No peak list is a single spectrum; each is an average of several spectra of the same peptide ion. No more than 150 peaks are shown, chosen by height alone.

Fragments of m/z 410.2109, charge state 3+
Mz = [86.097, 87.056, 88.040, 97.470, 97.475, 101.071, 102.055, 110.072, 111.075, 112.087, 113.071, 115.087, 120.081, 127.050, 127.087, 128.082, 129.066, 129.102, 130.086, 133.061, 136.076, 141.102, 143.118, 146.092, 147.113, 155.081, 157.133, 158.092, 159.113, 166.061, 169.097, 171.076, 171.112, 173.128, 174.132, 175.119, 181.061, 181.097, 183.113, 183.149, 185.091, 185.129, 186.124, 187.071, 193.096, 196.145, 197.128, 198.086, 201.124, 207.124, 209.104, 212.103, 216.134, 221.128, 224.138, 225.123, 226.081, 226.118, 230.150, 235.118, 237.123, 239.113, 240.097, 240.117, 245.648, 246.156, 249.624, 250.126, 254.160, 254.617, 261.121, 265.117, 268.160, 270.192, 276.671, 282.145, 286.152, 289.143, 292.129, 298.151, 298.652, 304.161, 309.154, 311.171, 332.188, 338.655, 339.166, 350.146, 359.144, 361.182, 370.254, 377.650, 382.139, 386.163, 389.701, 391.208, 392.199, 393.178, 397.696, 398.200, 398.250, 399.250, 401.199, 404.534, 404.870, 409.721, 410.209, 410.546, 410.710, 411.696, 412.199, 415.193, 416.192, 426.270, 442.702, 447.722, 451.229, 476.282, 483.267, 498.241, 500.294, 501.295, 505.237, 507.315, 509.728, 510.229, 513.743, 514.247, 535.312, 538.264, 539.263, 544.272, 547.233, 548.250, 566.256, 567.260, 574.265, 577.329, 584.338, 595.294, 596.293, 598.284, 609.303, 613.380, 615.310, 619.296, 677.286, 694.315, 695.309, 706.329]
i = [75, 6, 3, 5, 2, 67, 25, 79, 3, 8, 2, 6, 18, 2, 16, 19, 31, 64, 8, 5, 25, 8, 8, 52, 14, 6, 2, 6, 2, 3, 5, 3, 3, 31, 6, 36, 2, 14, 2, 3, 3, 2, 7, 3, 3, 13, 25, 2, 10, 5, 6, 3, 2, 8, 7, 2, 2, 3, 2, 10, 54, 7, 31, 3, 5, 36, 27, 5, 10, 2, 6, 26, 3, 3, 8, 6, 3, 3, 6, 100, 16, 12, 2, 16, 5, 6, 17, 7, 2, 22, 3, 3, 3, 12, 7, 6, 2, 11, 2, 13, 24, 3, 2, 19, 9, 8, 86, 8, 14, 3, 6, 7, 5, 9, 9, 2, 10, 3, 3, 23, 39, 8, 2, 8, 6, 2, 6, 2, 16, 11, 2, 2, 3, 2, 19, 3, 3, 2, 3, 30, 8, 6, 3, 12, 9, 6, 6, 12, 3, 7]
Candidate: RIQHQDFER [99%]
Mods: none | Bond coverage: 7 of 8 | Species: Escherichia coli | Order not shown by the fragments: R1-I2
Ion assignments: 410.209 is precursor³⁺; 110.072 is imm(H); 86.097 is imm(L/I); 101.071 is imm(Q); 175.119 is y1; 102.055 is imm(E); 398.250 is b3; 404.534 is precursor-NH3³⁺; 566.256 is y4; 120.081 is imm(F); 535.312 is b4; 127.087 is b2-NH3²⁺; 694.315 is y5; 304.161 is y2; 451.229 is y3; 404.870 is precursor-NH3³⁺ M+1; 507.315 is a4; 410.546 is precursor³⁺ M+1; 112.087 is imm(R-NH3); 389.701 is b6²⁺; 158.092 is y1-NH3; 677.286 is y5-NH3; 338.655 is y5-H2O²⁺; 332.188 is b5²⁺; 111.075 is imm(H) M+1; 370.254 is a3; 88.040 is imm(D); 270.192 is b2; 286.152 is y2-H2O; 399.250 is b3 M+1; 567.260 is y4 M+1; 268.160 is b4²⁺; 226.118 is y3²⁺; 695.309 is y5 M+1; 548.250 is y4-H2O

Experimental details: In terms of species, the sample is from Escherichia coli. How were the ions fragmented? By HCD.